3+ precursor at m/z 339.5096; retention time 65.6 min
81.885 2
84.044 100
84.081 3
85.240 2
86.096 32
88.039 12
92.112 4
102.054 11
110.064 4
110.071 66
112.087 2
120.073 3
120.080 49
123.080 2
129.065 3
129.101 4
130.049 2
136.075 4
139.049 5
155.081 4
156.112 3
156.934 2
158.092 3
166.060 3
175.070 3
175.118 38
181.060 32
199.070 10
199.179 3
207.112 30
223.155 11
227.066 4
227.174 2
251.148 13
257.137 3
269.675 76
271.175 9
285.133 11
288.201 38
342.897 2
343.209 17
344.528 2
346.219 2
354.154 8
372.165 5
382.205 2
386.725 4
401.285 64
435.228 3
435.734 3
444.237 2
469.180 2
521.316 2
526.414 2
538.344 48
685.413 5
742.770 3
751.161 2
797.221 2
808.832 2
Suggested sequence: EDSFHILR (99%)
Mods: none; Precursor mass error: -1.7 ppm; Intensity explained: 81%; Bond coverage: 7 of 7; Protein: Uncharacterized protein (MEDL_46044, A0A8S3TIM8); Organism: Mytilus edulis
Annotation: 84.044 [Imm-E-H2O] | 86.096 [Imm-L/I] | 88.039 [Imm-D] | 102.054 [a1] | 110.071 [Imm-H] | 112.087 [Imm-R-NH3] | 120.080 [Imm-F] | 158.092 [y1-NH3] | 175.118 [y1] | 199.179 [int IL-CO] | 223.155 [int HI-CO] | 227.066 [b2-H2O] | 227.174 [int IL] | 251.148 [int HI] | 257.137 [int FH-CO] | 269.675 [y4(2+)] | 271.175 [y2-NH3] | 285.133 [int FH] | 288.201 [y2] | 343.209 [y5(2+)] | 354.154 [int SFH-H2O] | 372.165 [int SFH] | 386.725 [y6(2+)] | 401.285 [y3] | 435.228 [y7-H2O(2+)] | 435.734 [y7-H2O(2+) iso1] | 444.237 [y7(2+)] | 521.316 [y4-NH3] | 538.344 [y4] | 685.413 [y5]

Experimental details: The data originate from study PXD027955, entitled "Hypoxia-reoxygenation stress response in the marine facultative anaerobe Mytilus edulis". The sample was obtained from Mytilus edulis. Digest: trypsin. Instrument = Q Exactive.